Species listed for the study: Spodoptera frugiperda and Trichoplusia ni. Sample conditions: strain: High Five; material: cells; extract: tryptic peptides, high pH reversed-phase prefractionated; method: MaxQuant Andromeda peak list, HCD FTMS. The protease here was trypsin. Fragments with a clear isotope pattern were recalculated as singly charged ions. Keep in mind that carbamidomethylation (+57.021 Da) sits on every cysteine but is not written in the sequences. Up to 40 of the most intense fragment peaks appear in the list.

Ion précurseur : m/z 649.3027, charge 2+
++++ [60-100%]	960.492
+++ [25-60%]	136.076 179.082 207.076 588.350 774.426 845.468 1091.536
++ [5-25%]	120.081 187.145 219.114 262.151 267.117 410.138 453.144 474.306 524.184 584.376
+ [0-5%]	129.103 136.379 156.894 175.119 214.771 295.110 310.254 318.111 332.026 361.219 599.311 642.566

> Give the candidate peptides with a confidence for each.
[Carbamyl]-YMDAWNLVSR - 0.85

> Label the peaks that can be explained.
175.119: y1+, 262.151: y2+, 361.219: y3+, 474.306: y4+, 588.350: y5+, 774.426: y6+, 845.468: y7+, 960.492: y8+, 1091.536: y9+, 207.076: b1+, 453.144: b3+, 524.184: b4+, 179.082: a1+, 318.111: int(MDA), 136.076: imm. Y